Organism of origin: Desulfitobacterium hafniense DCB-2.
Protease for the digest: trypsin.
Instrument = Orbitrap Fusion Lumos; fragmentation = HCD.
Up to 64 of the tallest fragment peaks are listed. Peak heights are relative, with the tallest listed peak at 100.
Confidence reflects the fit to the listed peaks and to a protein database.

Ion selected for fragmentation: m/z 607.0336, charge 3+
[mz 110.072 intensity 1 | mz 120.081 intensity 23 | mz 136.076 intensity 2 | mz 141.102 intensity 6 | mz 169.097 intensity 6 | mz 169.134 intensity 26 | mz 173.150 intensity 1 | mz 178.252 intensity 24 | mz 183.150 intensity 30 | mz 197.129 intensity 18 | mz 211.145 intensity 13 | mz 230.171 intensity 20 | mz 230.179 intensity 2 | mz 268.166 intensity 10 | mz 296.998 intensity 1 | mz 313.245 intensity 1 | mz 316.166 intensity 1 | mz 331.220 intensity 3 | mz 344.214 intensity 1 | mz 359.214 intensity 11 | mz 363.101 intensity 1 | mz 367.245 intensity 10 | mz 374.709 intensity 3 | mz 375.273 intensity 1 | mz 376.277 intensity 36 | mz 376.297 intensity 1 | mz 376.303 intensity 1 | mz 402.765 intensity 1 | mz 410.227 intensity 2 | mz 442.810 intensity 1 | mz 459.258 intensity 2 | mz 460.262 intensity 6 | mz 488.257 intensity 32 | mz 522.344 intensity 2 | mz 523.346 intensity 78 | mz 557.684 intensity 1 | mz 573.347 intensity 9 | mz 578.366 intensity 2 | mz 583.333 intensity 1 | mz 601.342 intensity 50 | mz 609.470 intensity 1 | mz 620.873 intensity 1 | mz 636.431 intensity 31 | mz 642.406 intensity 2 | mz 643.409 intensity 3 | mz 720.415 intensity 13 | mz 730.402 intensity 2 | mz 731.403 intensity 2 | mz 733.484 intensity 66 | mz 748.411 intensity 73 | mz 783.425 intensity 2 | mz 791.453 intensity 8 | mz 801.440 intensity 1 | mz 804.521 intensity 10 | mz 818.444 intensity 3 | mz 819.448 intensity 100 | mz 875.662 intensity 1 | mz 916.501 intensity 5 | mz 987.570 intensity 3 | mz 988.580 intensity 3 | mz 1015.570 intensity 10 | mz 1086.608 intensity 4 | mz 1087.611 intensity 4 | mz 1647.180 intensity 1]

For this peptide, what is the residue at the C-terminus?
Lysine [K].

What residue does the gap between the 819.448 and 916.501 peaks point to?
They sit 97.053 apart, and that matches proline (P) (residue mass 97.053).

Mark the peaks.
m/z 376.277: y1 +K(tmt)
m/z 523.346: y2 +F
m/z 636.431: y3 +L
m/z 733.484: y4 +P
m/z 367.245: y4++
m/z 804.521: y5 +A
m/z 402.765: y5++
m/z 359.214: b1 +(tmt)-E
m/z 488.257: b2 +E
m/z 601.342: b3 +L
m/z 748.411: b4 +F
m/z 819.448: b5 +A
m/z 916.501: b6 +P
m/z 1015.570: b7 +V
m/z 1086.608: b8 +A
m/z 583.333: b3-H2O
m/z 730.402: b4-H2O
m/z 801.440: b5-H2O
m/z 331.220: a1
m/z 460.262: a2
m/z 573.347: a3
m/z 720.415: a4
m/z 791.453: a5
m/z 987.570: a7
m/z 141.102: internal AP-CO
m/z 169.097: internal AP
m/z 169.134: internal PV-CO
m/z 183.150: internal PL-CO
m/z 197.129: internal PV
m/z 211.145: internal PL
m/z 268.166: internal APV
m/z 316.166: internal FAP
m/z 120.081: immonium F
m/z 230.171: cleaved tag
m/z 988.580: a7 isotope
m/z 1087.611: b8 isotope

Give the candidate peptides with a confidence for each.
(tmt)-EELFAPVAPLFK(tmt) [almost certain, 99%]

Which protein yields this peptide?
Aldehyde Dehydrogenase (Dhaf_2634, B8FW48), residues 382 to 393.

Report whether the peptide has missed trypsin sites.
None present.

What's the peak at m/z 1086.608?
The identity of the m/z 1086.608 peak is b8: the first 8 residues (EELFAPVA), charge 1+.

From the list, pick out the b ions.
b1, b2, b3, b4, b5, b6, b7 and b8.